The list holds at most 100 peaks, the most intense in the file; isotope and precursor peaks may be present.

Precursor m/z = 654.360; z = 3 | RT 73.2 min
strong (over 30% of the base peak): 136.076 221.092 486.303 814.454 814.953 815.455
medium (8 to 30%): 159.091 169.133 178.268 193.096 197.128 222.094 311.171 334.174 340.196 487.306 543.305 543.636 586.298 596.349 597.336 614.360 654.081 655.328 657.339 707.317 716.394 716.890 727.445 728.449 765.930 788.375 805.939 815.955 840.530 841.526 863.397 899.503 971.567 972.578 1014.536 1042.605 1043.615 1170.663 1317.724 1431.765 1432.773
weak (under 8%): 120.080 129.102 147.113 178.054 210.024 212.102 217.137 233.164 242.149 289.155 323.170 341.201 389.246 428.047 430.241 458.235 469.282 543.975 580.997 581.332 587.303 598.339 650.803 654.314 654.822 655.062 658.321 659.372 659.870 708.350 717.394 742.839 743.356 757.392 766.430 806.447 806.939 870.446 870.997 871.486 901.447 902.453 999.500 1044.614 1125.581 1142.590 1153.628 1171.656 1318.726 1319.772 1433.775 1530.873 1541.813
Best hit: YGLPVNFQAMLLQPNKK
Probability: 99%
Competing matches: none in contention
Modifications: none; Bond coverage: 15 of 16; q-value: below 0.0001; Protein: V-type proton ATPase subunit C 1 (Atp6v1c1, Q9Z1G3); Protein positions: 310-326; Order not fixed by the main ion series: N15-K16
Marked peaks:
120.08 → immonium F
129.10 → y(1)-H2O
136.08 → immonium Y
147.11 → y(1)
169.13 → internal PV-CO
193.10 → a(2)
197.13 → internal PV
212.10 → internal PN
221.09 → b(2)
222.09 → b(2) M+1
242.15 → internal LQ
311.17 → internal PVN
334.17 → b(3)
340.20 → internal PNK
341.20 → internal PNK M+1
389.25 → y(3)
469.28 → y(4)-NH3
486.30 → y(4)
487.31 → y(4) M+1
543.31 → y(14) 3+
543.64 → y(14) 3+ M+1
543.98 → y(14) 3+ M+2
581.00 → y(15) 3+
581.33 → y(15) 3+ M+1
586.30 → internal PVNFQ
587.30 → internal PVNFQ M+1
597.34 → y(5)-NH3
598.34 → y(5)-NH3 M+1
614.36 → y(5)
657.34 → internal PVNFQA
659.37 → y(11) 2+
659.87 → y(11) 2+ M+1
716.39 → y(12) 2+
716.89 → y(12) 2+ M+1
717.39 → y(12) 2+ M+2
727.45 → y(6)
728.45 → y(6) M+1
765.93 → y(13) 2+
766.43 → y(13) 2+ M+1
805.94 → y(14)-NH3 2+
806.45 → y(14)-NH3 2+ M+1
814.45 → y(14) 2+
814.95 → y(14) 2+ M+1
815.46 → y(14) 2+ M+2
815.96 → y(14) 2+ M+3
840.53 → y(7)
841.53 → y(7) M+1
871.00 → y(15) 2+
899.50 → y(16) 2+
901.45 → b(8)-H2O
902.45 → b(8)-H2O M+1
971.57 → y(8)
972.58 → y(8) M+1
1042.61 → y(9)
1043.62 → y(9) M+1
1044.61 → y(9) M+2
1153.63 → y(10)-NH3
1170.66 → y(10)
1171.66 → y(10) M+1
1317.72 → y(11)
1318.73 → y(11) M+1
1431.77 → y(12)
1432.77 → y(12) M+1
1433.78 → y(12) M+2

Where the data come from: Organism: Mus musculus. Experimental condition: material: kidney; time: adult; extract: 80S ribosome (monosome) proteins. Digestion was done with trypsin. Fragmentation was carried out by HCD, with Orbitrap Fusion Lumos as the instrument.